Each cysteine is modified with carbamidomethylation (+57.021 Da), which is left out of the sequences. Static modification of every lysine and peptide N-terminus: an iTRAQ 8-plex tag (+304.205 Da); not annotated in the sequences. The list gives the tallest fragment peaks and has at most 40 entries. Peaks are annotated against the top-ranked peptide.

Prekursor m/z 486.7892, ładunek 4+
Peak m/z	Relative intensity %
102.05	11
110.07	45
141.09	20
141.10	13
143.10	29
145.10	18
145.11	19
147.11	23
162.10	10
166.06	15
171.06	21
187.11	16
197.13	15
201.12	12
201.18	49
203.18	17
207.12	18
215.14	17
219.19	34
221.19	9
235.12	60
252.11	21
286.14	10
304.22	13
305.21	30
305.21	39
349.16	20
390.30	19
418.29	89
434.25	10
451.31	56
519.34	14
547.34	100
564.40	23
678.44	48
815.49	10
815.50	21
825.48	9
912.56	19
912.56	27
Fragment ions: 451.31 [y1 +K], 564.40 [y2 +I], 678.44 [y3 +N], 815.50 [y4 +H], 912.56 [y5 +P], 418.29 [b1 +I], 547.34 [b2 +E], 390.30 [a1], 519.34 [a2], 201.12 [int VT], 207.12 [int PH-CO], 235.12 [int PH], 252.11 [int HN], 286.14 [int LGD], 349.16 [int PHN], 102.05 [imm(E)], 110.07 [imm(H)], 305.21 [whole tag]
Best match: IELGDVTPHNIK
Confidence: near certain
Modified residues: only the fixed ones
Chemical formula: C73[13C]14H146N22[15N]2O25
Monoisotopic mass: 1943.1301 Da
Error: -1.3 ppm
Explained intensity: 60%
Neutral mass: 1943.128 Da

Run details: Source organism: Mus musculus. Conditions of this sample: material: cultured fibroblast cells; time: 24 h treatment; medium: DMEM with 10% fetal bovine serum; mixed in run: normal NIH-3T3 and Ras-transformed NIH-3T3 cells treated with vehicle (DMSO), geldanamycin, PU-H71 or pochoxime A. Digest: trypsin. Spectrometer: TripleTOF 5600.